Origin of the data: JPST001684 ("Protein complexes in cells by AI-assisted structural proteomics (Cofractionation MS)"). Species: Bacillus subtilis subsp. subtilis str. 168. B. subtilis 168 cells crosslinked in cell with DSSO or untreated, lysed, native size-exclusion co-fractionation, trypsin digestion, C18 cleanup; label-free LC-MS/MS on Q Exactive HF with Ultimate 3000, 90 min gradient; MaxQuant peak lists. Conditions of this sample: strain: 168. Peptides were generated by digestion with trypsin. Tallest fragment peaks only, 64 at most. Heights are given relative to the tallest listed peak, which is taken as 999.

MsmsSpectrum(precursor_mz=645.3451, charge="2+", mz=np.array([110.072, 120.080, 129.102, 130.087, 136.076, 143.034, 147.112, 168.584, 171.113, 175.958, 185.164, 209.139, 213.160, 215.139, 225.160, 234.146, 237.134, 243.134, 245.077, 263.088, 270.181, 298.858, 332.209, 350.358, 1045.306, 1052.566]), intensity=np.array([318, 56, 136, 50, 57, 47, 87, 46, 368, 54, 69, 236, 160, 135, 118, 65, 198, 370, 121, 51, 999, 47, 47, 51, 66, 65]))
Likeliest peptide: unassigned